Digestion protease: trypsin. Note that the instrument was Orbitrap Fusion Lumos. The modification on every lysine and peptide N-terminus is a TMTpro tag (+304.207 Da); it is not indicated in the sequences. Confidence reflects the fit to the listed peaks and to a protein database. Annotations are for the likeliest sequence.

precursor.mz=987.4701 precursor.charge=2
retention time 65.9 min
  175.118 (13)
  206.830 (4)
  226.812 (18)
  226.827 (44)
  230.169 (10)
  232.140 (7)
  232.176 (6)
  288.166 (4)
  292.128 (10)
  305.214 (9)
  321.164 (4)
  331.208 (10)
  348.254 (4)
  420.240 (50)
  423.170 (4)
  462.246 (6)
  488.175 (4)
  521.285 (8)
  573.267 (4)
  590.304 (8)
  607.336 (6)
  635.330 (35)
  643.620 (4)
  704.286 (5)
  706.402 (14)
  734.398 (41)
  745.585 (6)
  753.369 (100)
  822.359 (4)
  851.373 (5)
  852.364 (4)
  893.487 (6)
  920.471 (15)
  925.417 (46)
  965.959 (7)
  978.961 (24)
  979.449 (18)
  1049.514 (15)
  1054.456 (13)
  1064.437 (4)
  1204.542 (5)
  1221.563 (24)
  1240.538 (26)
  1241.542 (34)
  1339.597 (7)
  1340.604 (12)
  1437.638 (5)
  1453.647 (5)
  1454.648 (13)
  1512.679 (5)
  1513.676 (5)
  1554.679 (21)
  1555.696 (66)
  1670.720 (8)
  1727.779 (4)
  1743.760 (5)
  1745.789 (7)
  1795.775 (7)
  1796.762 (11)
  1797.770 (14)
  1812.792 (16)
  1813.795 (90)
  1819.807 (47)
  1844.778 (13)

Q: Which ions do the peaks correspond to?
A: y1 = 175.118, y2 = 232.140, y3 = 331.208, y4 = 462.246, y5 = 590.304, y6 = 753.369, y8 = 925.417, y9 = 1054.456, y10 = 1240.538, y11 = 1339.597, y12 = 1453.647, y13 = 1554.679, b1 = 420.240, b2 = 521.285, b3 = 635.330, b4 = 734.398, b5 = 920.471, b6 = 1049.514, b8 = 1221.563, b10 = 1512.679, y7-NH3 = 851.373, b8-NH3 = 1204.542, a3 = 607.336, a4 = 706.402, parent-NH3(2+) = 978.961, int YQ = 292.128, int YQM = 423.170, int WEGD = 488.175, intact tag = 305.214, y10 iso1 = 1241.542, b10 iso1 = 1513.676

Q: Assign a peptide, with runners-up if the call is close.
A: DTNVWEGDYQMVGR (high)

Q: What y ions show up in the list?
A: y1, y2, y3, y4, y5, y6, y8, y9, y10, y11, y12 and y13.

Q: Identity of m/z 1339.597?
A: m/z 1339.597 is due to y11, that is, the last 11 residues (VWEGDYQMVGR), charge 1+.

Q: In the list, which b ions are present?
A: b1, b2, b3, b4, b5, b6, b8 and b10.